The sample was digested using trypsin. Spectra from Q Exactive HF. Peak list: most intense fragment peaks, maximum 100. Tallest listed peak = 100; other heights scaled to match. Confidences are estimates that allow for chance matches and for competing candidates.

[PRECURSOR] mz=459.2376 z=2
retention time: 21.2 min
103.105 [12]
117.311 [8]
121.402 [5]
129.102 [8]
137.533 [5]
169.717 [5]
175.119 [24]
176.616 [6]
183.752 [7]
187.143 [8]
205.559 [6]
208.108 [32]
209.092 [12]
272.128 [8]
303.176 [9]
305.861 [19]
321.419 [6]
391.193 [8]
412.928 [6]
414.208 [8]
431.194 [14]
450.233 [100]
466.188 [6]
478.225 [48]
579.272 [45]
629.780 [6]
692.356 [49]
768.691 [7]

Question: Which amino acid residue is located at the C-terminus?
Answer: It is arginine (R).

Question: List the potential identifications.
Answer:
1. QPLTSSER	high

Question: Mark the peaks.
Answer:
y_1 175.119
b_2-H2O 208.108
b_2-NH3 209.092
y_3 391.193
parent-H2O 2+ 450.233
y_4 478.225
y_5 579.272
y_6 692.356

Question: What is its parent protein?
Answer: Interleukin-6 (IL6, P05231), residues 45 to 52.